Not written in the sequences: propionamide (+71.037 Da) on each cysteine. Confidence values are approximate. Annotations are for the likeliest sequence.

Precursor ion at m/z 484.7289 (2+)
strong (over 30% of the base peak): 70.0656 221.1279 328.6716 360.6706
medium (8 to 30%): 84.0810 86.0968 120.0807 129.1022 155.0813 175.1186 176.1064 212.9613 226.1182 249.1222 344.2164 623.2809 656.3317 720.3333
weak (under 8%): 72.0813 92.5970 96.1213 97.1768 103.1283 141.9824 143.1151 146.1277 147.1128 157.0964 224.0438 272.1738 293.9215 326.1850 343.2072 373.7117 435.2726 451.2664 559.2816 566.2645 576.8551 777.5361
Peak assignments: 147.1128 = y(1) +K, 566.2645 = y(5), 623.2809 = y(6) +G, 720.3333 = y(7) +P, 360.6706 = y(7)²⁺, 249.1222 = b(2) +FT, 129.1022 = y(1)-H2O, 559.2816 = y(6)-CH4SO, 656.3317 = y(7)-CH4SO, 328.6716 = y(7)-CH4SO²⁺, 221.1279 = a(2), 155.0813 = int(PG), 226.1182 = int(PGA), 70.0656 = imm. P, 84.0810 = imm. K-NH3, 120.0807 = imm. F
Top candidate: FTPGASNM[Oxidation]K (confidence 99%)
Chemical formula: C41H65N11O14S
Theoretical neutral mass: 967.4433 Da
Mass error: -0.1 ppm
Intensity explained: 63%
Cleavages seen: 4 of 8
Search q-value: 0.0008
Source protein: Vacuolar protein sorting 13 homolog A (VPS13A, F1MM35)
Residues: 2603-2611
Neutral mass: 967.443 Da
Order not shown by the fragments: F1-T2, A5-M8

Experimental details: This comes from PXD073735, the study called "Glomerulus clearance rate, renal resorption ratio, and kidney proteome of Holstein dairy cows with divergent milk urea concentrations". Species sampled: Bos taurus. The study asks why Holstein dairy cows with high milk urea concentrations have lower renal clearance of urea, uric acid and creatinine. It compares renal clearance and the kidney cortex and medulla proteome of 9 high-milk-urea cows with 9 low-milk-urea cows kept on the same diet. Recorded for this sample: strain: German Holstein; material: kidney cortex and medulla; medium: total mixed ration, 15% crude protein. Proteins were digested with trypsin. Instrument used: Q Exactive HF.